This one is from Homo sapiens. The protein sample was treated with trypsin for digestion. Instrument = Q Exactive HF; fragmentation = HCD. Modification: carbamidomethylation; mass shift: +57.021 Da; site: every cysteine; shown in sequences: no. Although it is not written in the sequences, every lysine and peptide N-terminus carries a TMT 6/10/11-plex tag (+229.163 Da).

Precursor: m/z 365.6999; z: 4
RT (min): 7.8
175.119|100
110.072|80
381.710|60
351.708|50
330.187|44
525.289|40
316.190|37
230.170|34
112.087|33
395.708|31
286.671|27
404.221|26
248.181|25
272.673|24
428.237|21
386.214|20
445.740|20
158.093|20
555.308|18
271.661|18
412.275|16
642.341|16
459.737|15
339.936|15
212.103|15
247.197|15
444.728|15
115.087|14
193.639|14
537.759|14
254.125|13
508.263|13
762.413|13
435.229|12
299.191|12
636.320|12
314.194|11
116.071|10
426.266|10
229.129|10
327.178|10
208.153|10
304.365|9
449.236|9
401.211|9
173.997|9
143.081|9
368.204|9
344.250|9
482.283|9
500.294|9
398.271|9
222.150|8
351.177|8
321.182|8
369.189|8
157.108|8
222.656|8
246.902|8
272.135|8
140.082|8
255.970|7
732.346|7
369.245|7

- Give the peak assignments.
  immonium R-NH3	112.087
y1-H2O	157.108
y1-NH3	158.093
y1	175.119
b1++	193.639
b2++	222.150
tag ion	230.170
y4++	271.661
b3++	286.671
y2-NH3	314.194
b4-H2O++	321.182
y5-NH3++	327.178
b4++	330.187
int(PNR)	368.204
b5++	395.708
y6++	401.211
b2-NH3	426.266
y3-NH3	428.237
y7++	444.728
b6++	459.737
b7++	508.263
y4-NH3	525.289
y9++	537.759
b3-NH3	555.308
b4-NH3	642.341

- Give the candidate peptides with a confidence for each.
  #1 RGESMQPNRR (confidence 99%)